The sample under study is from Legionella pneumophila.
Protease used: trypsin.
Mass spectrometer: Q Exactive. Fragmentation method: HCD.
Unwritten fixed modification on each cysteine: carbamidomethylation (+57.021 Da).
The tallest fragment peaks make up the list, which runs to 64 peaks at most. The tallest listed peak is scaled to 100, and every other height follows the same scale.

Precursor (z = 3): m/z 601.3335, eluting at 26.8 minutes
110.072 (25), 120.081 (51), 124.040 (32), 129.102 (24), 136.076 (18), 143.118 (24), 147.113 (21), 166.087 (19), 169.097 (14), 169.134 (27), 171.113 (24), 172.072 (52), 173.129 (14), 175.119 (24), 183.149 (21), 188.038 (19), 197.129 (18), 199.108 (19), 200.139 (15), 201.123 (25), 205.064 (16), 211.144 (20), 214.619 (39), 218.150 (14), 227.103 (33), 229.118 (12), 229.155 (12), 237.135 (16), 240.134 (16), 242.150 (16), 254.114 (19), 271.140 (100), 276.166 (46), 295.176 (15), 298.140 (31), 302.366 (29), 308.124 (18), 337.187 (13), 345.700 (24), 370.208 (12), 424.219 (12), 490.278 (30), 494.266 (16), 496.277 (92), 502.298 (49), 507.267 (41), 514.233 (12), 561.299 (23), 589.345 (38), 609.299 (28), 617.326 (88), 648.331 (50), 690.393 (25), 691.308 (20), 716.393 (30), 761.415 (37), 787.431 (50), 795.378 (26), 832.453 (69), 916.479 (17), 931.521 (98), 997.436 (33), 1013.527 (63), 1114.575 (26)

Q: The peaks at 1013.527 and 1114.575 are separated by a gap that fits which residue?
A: With a residue mass of 101.048, threonine (T) matches the gap of 101.048.

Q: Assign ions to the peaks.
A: 147.113 is y1 +K, 218.150 is y2 +A, 502.298 is y6, 617.326 is y7 +D, 716.393 is y8 +V, 787.431 is y9 +A, 916.479 is y10 +E, 1013.527 is y11 +P, 507.267 is y11^2+, 1114.575 is y12 +T, 197.129 is b2 +VP, 589.345 is b6, 295.176 is b6^2+, 129.102 is y1-H2O, 200.139 is y2-H2O, 201.123 is y2-NH3, 169.134 is a2, 172.072 is GGG internal, 240.134 is PAA internal, 242.150 is GIA internal, 298.140 is PEA internal, 490.278 is PAAIH internal, 110.072 is H immonium

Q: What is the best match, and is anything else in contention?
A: VPAAIHVTPEAVDGGGIAK, high, 99%

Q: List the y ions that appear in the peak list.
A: y1, y2, y6, y7, y8, y9, y10, y11 and y12.

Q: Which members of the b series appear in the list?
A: b2 and b6.

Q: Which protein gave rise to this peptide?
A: Phosphogluconate dehydratase (edd, A0A2S6F5R1), residues 519 to 537 (other genes whose proteins hold it: 1).